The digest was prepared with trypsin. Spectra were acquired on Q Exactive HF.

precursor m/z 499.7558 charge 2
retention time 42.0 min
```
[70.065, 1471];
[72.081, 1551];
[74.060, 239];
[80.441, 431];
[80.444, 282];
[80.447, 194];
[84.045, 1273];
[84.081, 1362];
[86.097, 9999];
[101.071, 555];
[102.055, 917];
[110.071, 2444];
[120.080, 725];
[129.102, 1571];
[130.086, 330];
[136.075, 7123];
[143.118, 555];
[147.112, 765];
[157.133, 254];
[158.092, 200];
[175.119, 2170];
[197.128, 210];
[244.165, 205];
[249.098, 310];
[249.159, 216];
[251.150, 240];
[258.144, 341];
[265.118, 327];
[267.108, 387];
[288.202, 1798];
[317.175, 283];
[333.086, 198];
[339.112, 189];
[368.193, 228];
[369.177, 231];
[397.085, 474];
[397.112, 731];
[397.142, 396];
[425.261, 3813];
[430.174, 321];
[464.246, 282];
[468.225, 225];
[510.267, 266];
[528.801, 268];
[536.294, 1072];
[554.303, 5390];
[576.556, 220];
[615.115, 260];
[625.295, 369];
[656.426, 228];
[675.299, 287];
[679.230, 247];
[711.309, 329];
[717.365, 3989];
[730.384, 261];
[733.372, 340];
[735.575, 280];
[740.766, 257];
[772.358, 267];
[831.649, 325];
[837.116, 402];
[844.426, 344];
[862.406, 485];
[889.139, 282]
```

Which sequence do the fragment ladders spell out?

The precursor at m/z 499.7558 with charge 2+ has a neutral mass of 997.497 Da.

y series read C-terminus first; origin at water plus a proton (19.018):
y1 175.119: +156.101 = R
y2 288.202: +113.083 = L/I
y3 425.261: +137.059 = H
y4 554.303: +129.042 = E
y5 717.365: +163.062 = Y
What remains between the final y ion and the whole peptide (MH+)? 281.14 = a stretch that the mass alone does not identify

Combined: [281.14 Da]YEHLR. These steps give only the mass of each gap. L is written for L/I.

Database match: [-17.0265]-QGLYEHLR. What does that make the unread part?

[-17.0265]-QGL weighs 281.138, for the gap of 281.14.
Its calculated mass is 997.498 Da, and the precursor gives 997.497.

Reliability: high
Labelled peaks: a(1) 84.05; imm. L/I 86.10; imm. Q 101.07; imm. E 102.06; imm. H 110.07; imm. Y 136.08; y(1)-NH3 158.09; y(1) 175.12; internal-EH-H2O 249.10; internal-HL 251.15; b(3)-NH3 265.12; internal-EH 267.11; y(2) 288.20; y(3) 425.26; internal-YEH 430.17; y(4)-H2O 536.29; y(4) 554.30; b(6) 711.31; y(5) 717.37